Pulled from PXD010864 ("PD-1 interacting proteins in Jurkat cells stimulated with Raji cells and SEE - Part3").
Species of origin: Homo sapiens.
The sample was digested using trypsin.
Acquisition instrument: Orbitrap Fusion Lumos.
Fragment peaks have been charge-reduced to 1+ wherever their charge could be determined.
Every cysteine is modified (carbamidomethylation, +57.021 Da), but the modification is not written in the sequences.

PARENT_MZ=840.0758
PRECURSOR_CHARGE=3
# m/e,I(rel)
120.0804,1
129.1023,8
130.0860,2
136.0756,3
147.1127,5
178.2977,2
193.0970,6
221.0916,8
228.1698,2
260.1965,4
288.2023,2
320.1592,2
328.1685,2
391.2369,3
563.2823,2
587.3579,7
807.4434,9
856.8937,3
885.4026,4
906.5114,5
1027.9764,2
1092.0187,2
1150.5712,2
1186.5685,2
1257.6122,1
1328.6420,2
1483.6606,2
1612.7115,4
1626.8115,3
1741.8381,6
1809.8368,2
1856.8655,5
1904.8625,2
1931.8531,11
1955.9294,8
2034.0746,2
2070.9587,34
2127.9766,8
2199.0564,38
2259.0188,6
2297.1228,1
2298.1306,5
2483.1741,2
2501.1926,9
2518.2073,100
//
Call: GYVKDVDDGLQAAEEVGYPVMIK and a sodium ion in place of a proton (+21.982 Da), position not fixed by the fragments
Conf.: probable, 90%
Source protein: Acetyl-CoA carboxylase 1 (ACACA, Q13085)
Position in protein: 289-311
Species: Homo sapiens
Neutral mass: 2517.206 Da
Peak labels:
y1-H2O	129.1023
y1-NH3	130.0860
immonium Y	136.0756
y1	147.1127
a2	193.0970
b2	221.0916
int VK	228.1698
y2	260.1965
b3	320.1592
int PVM	328.1685
y3	391.2369
b5	563.2823
y5	587.3579
y7	807.4434
y8	906.5114
y10	1186.5685
y11	1257.6122
y12	1328.6420
b14	1483.6606
b15	1612.7115
y15	1626.8115
y16	1741.8381
y17	1856.8655
b18	1931.8531
y18	1955.9294
y19	2070.9587
b20	2127.9766
y20	2199.0564
b21	2259.0188
y21	2298.1306
precursor	2518.2073